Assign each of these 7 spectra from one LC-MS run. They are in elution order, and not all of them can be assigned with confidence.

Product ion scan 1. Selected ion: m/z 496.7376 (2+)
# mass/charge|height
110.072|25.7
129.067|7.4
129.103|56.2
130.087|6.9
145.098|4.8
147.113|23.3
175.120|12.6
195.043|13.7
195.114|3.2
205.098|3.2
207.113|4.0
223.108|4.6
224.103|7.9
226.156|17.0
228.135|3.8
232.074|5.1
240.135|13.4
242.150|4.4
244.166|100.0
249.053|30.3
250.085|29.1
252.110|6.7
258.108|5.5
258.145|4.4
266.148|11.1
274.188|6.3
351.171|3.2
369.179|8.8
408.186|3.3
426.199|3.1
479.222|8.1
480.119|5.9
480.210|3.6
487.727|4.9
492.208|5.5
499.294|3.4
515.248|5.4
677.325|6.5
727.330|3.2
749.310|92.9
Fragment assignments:
m/z 129.067: b2
m/z 129.103: y1-H2O
m/z 130.087: y1-NH3
m/z 147.113: y1
m/z 226.156: y2-H2O
m/z 240.135: int(EK-H2O)
m/z 244.166: y2
m/z 258.108: b3
m/z 258.145: int(EK)
m/z 369.179: b4-NH3
m/z 492.208: int(KEPD(+21.98))
m/z 515.248: b5
m/z 749.310: b7
Sequence: AGEKEPDPK, carrying a sodium ion in place of a proton (+21.982 Da) at an undetermined site - probable
Measured neutral mass: 991.461 Da

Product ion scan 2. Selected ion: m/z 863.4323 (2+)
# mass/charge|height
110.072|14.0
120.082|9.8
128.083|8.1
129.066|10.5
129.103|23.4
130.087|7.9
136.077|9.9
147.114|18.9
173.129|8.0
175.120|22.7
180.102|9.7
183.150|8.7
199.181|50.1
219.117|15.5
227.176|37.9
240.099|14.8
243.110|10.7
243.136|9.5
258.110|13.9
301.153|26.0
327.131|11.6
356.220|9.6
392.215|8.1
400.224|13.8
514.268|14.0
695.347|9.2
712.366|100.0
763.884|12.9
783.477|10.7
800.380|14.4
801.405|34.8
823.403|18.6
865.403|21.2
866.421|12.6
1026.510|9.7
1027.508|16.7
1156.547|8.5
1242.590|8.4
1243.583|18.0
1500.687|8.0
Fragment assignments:
m/z 129.103: y1-H2O
m/z 130.087: y1-NH3
m/z 147.114: y1
m/z 199.181: a2
m/z 227.176: b2
m/z 240.099: int(EQ-H2O)
m/z 243.136: int(LE)
m/z 258.110: int(EQ)
m/z 301.153: y3
m/z 356.220: b3
m/z 400.224: y4
m/z 514.268: y5
m/z 695.347: y7-NH3
m/z 712.366: y7
m/z 823.403: y8-NH3
m/z 1026.510: y9
m/z 1242.590: y11
Sequence: LLEQSEWQPTNVD(-18.01)GK - probable
Elemental formula: C76H116N20O26 | Precursor mass error: +7.6 ppm | Intensity explained: 56% | Bonds covered: 9 of 14 | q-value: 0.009 | Measured neutral mass: 1724.850 Da

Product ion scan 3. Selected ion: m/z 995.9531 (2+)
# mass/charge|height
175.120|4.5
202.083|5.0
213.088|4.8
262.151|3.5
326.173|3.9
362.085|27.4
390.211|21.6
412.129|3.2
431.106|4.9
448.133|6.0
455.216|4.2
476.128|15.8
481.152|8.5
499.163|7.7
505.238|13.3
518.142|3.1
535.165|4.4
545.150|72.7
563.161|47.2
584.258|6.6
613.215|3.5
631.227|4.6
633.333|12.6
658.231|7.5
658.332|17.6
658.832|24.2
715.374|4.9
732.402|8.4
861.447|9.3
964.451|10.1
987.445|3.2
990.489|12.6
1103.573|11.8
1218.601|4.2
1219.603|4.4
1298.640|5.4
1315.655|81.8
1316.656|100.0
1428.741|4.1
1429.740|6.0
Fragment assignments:
m/z 175.120: y1
m/z 202.083: int(NS)
m/z 213.088: int(PD)
m/z 262.151: y2
m/z 326.173: int(LPD)
m/z 362.085: b3
m/z 390.211: y3
m/z 412.129: b4-CH4SO
m/z 448.133: a4
m/z 455.216: int(PDIE)
m/z 476.128: b4
m/z 499.163: b5-CH4SO
m/z 505.238: y4
m/z 535.165: a5
m/z 545.150: b5-H2O
m/z 563.161: b5
m/z 584.258: int(PDIEE)
m/z 633.333: y5
m/z 658.231: b6-H2O
m/z 658.332: y11 2+
m/z 658.832: y11 2+ 13C
m/z 715.374: y6-NH3
m/z 732.402: y6
m/z 861.447: y7
m/z 987.445: precursor-NH3 2+
m/z 990.489: y8
m/z 1103.573: y9
m/z 1218.601: y10
m/z 1219.603: y10 13C
m/z 1315.655: y11
m/z 1316.656: y11 13C
m/z 1428.741: y12
m/z 1429.740: y12 13C
Sequence: C(+39.99)AM(+15.99)NSLPDIEEVKDQSR - likely
Measured neutral mass: 1989.892 Da

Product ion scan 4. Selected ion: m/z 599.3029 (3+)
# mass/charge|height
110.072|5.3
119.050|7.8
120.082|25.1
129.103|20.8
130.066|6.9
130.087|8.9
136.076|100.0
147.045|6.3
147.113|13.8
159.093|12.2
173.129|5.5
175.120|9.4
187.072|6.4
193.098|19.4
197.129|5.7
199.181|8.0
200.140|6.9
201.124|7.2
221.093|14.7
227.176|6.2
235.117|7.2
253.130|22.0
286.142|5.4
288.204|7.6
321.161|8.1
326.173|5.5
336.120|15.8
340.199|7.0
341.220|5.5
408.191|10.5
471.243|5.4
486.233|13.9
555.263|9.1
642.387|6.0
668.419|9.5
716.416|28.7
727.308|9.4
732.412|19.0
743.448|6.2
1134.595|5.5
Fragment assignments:
m/z 129.103: y1-H2O
m/z 130.087: y1-NH3
m/z 136.076: immonium Y
m/z 147.113: y1
m/z 159.093: immonium W
m/z 193.098: a2
m/z 221.093: b2
m/z 286.142: int(GDL)
m/z 336.120: b3
m/z 732.412: y6
Sequence: YGDLANWMIP(+15.99)GK(+57.02)MVK - unlikely; YGDLANWM(+15.99)IPGK(+57.02)MVK - unlikely
The site of the modification is ambiguous.
Measured neutral mass: 1794.887 Da

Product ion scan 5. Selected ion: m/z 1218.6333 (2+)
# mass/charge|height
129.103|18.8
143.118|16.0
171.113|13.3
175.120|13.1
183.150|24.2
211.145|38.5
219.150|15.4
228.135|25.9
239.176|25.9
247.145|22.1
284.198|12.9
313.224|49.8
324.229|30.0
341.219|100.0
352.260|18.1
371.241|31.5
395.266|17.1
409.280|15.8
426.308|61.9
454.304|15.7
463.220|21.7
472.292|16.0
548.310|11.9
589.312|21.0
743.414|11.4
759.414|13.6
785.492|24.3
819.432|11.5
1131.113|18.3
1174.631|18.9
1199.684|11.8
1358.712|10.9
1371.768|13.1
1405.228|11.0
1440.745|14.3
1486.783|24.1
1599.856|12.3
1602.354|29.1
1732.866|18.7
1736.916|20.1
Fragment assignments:
m/z 175.120: y1
m/z 219.150: a2
m/z 247.145: b2
m/z 371.241: y3
m/z 463.220: b4
m/z 472.292: y4
m/z 785.492: y7
m/z 819.432: b7
m/z 1199.684: y10
m/z 1371.768: y12
m/z 1486.783: y13
m/z 1732.866: y15
Sequence: VFTDLKN(+0.98)MDATWLDSLLTPVR - confident
Elemental formula: C110H174N26O34S | Precursor mass error: +4.7 ppm | Intensity explained: 25% | Bonds covered: 11 of 20 | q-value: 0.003 | Measured neutral mass: 2435.252 Da

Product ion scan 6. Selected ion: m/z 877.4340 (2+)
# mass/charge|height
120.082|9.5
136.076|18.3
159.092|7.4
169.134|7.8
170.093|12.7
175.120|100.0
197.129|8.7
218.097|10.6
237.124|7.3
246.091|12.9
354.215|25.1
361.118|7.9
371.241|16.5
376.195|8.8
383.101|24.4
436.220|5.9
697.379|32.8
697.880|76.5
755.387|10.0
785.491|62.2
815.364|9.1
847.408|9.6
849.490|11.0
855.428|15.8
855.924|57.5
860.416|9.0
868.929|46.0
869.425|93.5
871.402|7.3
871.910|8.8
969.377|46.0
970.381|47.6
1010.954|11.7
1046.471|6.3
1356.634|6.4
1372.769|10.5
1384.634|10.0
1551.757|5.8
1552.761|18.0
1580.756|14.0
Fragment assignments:
m/z 159.092: immonium W
m/z 175.120: y1
m/z 218.097: a2
m/z 246.091: b2
m/z 354.215: y3-NH3
m/z 371.241: y3
m/z 383.101: b3
m/z 785.491: y7
m/z 969.377: b8
m/z 970.381: b8 13C
Sequence: NMDATWLDSLLTPVR and a sodium ion in place of a proton (+21.982 Da), position not fixed by the fragments - unlikely
Measured neutral mass: 1752.853 Da

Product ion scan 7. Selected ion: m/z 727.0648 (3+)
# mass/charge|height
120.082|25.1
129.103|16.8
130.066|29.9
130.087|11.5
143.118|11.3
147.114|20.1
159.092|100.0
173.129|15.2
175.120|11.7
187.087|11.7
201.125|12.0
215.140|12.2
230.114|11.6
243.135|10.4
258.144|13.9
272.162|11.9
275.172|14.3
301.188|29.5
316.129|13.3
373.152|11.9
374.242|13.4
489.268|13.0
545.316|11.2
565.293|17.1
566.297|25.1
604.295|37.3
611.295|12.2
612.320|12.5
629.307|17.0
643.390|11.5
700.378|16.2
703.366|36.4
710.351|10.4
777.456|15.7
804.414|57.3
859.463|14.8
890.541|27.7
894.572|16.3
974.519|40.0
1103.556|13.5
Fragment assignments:
m/z 129.103: y1-H2O
m/z 130.087: y1-NH3
m/z 147.114: y1
m/z 159.092: immonium W
m/z 173.129: int(TV-CO)
m/z 201.125: int(TV)
m/z 215.140: int(LT)
m/z 258.144: y2-NH3
m/z 272.162: int(GLT)
m/z 275.172: y2
m/z 316.129: int(WE)
m/z 373.152: int(WEG)
m/z 374.242: y3
m/z 489.268: y4
m/z 604.295: y5
m/z 703.366: y6
m/z 777.456: b7
m/z 804.414: y7
m/z 890.541: b8
m/z 974.519: y9
m/z 1103.556: y10
Sequence: KGLTLIELWEGLTVDDVQK with a sodium ion in place of a proton (+21.982 Da); the site is not settled - probable
Measured neutral mass: 2178.173 Da

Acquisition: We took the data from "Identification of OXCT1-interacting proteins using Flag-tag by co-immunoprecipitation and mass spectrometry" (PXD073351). Source organism: Homo sapiens. Digestion: trypsin. Spectra from Q Exactive HF-X, fragmentation method HCD.